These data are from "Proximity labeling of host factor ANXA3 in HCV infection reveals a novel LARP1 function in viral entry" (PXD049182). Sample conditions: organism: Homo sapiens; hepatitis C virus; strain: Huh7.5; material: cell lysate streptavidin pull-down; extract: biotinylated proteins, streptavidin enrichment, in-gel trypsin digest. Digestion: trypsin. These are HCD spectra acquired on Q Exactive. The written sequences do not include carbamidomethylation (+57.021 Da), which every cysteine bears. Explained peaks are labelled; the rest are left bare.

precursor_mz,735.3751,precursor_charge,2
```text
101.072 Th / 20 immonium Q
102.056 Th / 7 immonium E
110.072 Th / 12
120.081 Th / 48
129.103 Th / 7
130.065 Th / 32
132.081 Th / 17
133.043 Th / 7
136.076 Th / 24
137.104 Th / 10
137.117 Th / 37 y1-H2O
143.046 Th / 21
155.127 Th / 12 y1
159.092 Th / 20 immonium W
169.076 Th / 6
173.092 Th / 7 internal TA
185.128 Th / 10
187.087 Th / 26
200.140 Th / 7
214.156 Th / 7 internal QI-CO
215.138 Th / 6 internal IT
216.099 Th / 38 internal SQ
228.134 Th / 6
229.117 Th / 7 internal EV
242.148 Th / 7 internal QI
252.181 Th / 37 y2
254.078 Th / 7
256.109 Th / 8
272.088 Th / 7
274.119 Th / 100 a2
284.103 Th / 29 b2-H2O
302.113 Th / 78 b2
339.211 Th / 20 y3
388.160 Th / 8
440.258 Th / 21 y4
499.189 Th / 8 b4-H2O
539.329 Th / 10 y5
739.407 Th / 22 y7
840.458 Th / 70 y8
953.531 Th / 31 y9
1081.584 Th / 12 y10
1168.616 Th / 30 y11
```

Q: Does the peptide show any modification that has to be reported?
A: Yes. To be listed: a heavy SILAC label on K13.

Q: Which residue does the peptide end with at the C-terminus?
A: Lysine [K].

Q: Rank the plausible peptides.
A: DWSQITAEVTSPK[Label:13C(6)15N(2)]
Probability: 0.99

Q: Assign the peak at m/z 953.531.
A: m/z 953.531 represents y9, namely the last 9 residues (ITAEVTSPK), charge 1+.

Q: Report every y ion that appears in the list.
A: y1, y2, y3, y4, y5, y7, y8, y9, y10 and y11.

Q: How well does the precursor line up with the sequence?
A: Calculation gives m/z 735.3717, hence an error of +4.6 ppm.